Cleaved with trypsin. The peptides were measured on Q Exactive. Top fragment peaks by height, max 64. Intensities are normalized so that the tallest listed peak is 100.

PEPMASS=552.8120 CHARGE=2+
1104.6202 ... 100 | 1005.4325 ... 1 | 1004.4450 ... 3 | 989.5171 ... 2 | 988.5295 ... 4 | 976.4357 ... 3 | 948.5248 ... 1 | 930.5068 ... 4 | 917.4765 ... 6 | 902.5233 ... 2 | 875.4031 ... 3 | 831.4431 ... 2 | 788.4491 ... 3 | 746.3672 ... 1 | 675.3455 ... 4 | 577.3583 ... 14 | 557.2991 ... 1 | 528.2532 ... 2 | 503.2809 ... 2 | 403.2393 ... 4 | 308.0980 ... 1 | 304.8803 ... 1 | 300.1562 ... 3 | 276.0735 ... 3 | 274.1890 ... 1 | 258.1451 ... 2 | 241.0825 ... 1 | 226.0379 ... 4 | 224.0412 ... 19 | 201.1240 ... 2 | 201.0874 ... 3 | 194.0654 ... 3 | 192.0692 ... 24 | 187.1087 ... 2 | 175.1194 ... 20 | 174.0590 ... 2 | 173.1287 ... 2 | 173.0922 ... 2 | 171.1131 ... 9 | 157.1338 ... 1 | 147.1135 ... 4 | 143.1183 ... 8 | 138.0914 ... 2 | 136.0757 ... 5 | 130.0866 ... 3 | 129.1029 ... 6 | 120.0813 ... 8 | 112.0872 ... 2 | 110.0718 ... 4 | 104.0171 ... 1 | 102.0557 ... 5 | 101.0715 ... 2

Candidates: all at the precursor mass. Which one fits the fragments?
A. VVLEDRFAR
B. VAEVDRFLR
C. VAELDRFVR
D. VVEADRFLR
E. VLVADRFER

VAELDRFVR, option C.

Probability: 0.99
Peaks accounted for:
102.06 E immonium
112.09 R-17 immonium
120.08 F immonium
143.12 a2
171.11 b2
175.12 y1
274.19 y2
300.16 b3
403.24 y6^2+
503.28 y8^2+
577.36 y4
788.45 y6-17
831.44 b7
930.51 b8
988.53 y8-17
1104.62 precursor